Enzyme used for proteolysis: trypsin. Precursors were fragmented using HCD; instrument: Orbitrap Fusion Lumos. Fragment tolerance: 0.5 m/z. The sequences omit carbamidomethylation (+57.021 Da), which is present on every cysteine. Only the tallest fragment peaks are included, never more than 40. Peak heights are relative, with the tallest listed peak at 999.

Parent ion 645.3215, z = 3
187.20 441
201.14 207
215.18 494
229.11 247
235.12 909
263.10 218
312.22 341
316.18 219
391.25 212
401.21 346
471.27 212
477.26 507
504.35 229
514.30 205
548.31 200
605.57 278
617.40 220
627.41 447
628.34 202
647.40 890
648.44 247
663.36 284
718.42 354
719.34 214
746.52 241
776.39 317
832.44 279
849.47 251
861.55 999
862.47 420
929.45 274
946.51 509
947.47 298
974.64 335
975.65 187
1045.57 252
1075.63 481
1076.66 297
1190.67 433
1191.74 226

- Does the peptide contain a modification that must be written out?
  No.

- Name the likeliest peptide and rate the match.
  DFGDLDILVNNAGITNDK, 99%

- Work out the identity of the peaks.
  235.12 is a2+ | 263.10 is b2+ | 477.26 is y4+ | 514.30 is y10-H2O++ | 548.31 is b5+ | 647.40 is y6+ | 648.44 is y6+ isotope | 663.36 is b6+ | 718.42 is y7+ | 719.34 is y7+ isotope | 776.39 is b7+ | 832.44 is y8+ | 929.45 is y9-NH3+ | 946.51 is y9+ | 947.47 is y9+ isotope | 1045.57 is y10+

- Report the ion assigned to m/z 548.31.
  m/z 548.31 is labelled b5+, which refers to the first 5 residues (DFGDL), charge 1+.